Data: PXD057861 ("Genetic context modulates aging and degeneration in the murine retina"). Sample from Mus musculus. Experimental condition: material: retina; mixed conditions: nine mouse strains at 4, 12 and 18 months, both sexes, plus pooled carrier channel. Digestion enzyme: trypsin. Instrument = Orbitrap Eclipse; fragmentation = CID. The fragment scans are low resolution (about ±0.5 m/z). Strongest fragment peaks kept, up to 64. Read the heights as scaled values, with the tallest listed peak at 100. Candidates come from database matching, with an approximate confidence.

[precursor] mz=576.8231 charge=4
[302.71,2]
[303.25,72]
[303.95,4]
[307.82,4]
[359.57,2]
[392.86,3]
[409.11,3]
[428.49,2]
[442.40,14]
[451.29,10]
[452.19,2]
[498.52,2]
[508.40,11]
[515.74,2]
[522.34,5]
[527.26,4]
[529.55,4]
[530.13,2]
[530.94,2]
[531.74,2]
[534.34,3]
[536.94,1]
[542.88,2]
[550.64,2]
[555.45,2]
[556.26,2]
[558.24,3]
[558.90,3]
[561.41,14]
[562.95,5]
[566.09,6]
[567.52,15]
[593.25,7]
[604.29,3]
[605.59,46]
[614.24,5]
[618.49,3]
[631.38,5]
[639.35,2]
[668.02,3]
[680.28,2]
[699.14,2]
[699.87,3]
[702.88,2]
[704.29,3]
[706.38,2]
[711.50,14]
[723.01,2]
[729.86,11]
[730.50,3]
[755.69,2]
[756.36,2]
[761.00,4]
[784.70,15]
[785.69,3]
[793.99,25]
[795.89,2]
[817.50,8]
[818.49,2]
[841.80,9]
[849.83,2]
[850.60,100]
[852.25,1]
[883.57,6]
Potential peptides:
* (+304.21)-FFAGGVC(+57.02)TTNVQIPGK(+304.21) (confidence 99%)
Modifications: a TMTpro tag on the N-terminus, carbamidomethylation on C7 and a TMTpro tag on K16; Theoretical neutral mass: 2303.2593 Da; Matched intensity: 63%; Cleavages seen: 7 of 15; Source protein: Retinol dehydrogenase 12 (Rdh12, Q8BYK4)
Fragment annotation: 303.25 (y3++) | 442.40 (b6++) | 451.29 (y1) | 452.19 (y1 M+1) | 508.40 (y2) | 605.59 (y3) | 711.50 (y10++) | 729.86 (b11++) | 761.00 (y11++) | 793.99 (b12++) | 841.80 (b13-H2O++) | 850.60 (b13++) | 883.57 (b6)